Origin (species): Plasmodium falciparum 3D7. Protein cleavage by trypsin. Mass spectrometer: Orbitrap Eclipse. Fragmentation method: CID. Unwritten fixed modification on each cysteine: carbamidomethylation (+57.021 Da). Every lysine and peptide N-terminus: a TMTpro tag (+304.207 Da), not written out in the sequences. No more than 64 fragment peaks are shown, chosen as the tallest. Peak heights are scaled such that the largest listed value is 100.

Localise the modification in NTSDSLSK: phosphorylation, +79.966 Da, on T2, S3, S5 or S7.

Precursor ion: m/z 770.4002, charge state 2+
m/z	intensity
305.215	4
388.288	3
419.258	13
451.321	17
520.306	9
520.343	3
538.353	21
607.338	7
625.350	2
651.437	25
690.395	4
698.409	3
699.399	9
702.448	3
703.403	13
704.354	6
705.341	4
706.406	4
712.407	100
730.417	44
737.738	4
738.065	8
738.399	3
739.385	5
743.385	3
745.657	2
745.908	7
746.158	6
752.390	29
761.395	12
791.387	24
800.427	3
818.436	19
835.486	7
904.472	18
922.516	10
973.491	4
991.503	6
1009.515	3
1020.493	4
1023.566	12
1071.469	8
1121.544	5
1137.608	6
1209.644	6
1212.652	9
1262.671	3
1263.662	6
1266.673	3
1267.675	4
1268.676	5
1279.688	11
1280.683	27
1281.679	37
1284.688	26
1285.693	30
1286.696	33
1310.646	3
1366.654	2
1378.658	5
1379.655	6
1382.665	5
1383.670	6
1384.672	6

Answer: S5 (NTSDS[Phospho]LSK). S5 accounts for b3 at 607.338 and y4 at 818.436, which S3 cannot do. The site that agrees with y2 at 538.353 and y3 at 651.437 is S5 and not S7. The signal assigned to b2 at 520.306, b3 at 607.338 and y4 at 818.436 is compatible with S5 and not with T2.

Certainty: 0.99
Explained peaks: cleaved tag 305.22; b1 419.26; y1 451.32; b2 520.31; y2-H2O 520.34; y2 538.35; b3 607.34; y3 651.44; b4-H2O 704.35; b4-NH3 705.34; precursor-H2O²⁺ 761.40; b5-H3PO4 791.39; y4-H2O 800.43; y4 818.44; y5-H3PO4 835.49; b6-H3PO4 904.47; y6-H3PO4 922.52; b7-H3PO4 991.50; y6 1020.49; y7-H3PO4 1023.57; b7-H2O 1071.47; y7 1121.54